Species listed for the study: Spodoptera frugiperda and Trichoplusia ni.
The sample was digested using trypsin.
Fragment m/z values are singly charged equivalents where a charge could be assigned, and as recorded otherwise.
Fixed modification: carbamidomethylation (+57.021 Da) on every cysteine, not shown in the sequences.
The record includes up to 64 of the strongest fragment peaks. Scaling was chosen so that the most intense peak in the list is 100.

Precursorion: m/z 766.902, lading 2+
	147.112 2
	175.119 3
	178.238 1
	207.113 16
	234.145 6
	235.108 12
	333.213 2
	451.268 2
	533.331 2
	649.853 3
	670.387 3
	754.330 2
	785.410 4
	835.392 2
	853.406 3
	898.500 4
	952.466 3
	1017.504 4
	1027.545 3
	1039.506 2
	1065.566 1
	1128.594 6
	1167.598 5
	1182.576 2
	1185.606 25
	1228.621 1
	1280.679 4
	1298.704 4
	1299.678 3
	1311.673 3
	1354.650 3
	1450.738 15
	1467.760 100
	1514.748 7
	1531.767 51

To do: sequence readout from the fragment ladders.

The precursor m/z of 766.902 at charge 2+ translates to a neutral mass of 1531.789 Da.

y-ion series, C-terminus onward, starting at 19.018 (water plus a proton):
y1 147.112: +128.094 = K
y2 234.145: +87.033 = S
y3 333.213: +99.068 = V
y5 533.331: +200.118 = a gap that could be L/I + S, or T + V
y6 670.387: +137.056 = H
y7 785.410: +115.023 = D
y8 898.500: +113.090 = L/I
y9 1027.545: +129.045 = E
y10 1128.594: +101.049 = T
y11 1185.606: +57.012 = G
y12 1298.704: +113.098 = L/I
From the final y ion to the whole peptide (MH+): 234.09 = a gap that could be A + Y, or F + S, or H + P

Take a proton (1.007) as the start and read the b series from the N-terminus:
b2 235.108: +234.101 = a gap that could be A + Y, or F + S, or H + P
b 1299.678: +1064.570 = a gap, left open
What is left from the last b ion to MH+ less water: 215.11 = a gap that could be K + S, or N + T, or Q + S

Reading, N- to C-terminus: <gap 234.101>LGTELDH<gap 200.118>VSK (unresolved stretches are given as masses). Read L as L or I.

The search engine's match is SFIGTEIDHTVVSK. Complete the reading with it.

234.101 Da is SF, whose residues add up to 234.100.
200.118 Da is TV, whose residues add up to 200.116.
Total: 1531.788 Da calculated, 1531.789 Da from the precursor.

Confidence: secure
Interpreted peaks:
147.112	y1
207.113	a2
234.145	y2
235.108	b2
333.213	y3
533.331	y5
649.853	y12 2+
670.387	y6
785.410	y7
898.500	y8
1027.545	y9
1128.594	y10
1167.598	y11-H2O
1182.576	b11-H2O
1185.606	y11
1280.679	y12-H2O
1298.704	y12
1299.678	b12